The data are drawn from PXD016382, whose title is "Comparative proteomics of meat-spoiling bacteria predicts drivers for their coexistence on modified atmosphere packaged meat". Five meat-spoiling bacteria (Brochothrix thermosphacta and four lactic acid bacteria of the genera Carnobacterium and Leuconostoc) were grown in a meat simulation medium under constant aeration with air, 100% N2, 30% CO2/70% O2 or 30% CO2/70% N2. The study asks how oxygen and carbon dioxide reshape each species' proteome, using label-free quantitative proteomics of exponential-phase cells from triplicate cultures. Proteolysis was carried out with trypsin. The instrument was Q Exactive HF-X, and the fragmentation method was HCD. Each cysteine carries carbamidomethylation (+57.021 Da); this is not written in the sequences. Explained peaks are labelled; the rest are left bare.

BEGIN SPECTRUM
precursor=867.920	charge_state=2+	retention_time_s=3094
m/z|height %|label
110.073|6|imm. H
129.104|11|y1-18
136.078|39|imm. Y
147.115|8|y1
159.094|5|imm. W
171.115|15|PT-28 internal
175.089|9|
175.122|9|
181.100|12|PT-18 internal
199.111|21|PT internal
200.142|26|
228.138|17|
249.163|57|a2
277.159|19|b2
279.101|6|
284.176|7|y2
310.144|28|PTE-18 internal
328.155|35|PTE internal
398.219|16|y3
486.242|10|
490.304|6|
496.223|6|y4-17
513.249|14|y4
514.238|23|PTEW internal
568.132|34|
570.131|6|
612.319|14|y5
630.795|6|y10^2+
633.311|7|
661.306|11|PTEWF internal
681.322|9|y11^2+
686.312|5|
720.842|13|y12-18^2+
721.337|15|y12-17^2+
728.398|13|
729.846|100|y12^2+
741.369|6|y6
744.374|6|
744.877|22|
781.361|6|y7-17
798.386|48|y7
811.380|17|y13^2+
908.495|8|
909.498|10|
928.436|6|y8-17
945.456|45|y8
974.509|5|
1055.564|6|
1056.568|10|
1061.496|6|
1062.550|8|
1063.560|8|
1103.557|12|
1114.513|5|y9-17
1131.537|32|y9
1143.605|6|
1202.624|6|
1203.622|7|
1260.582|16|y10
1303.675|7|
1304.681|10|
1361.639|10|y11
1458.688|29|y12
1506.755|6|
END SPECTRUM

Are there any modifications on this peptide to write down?
Nope.

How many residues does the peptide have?
It contains 14 residues.

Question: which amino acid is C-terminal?
Lysine, K.

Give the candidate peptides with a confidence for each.
IYPTEWFGEVDNHK (very high, 99%)

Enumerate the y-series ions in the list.
y1, y2, y3, y4, y5, y6, y7, y8, y9, y10, y11, y12 and y13.

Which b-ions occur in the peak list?
b2.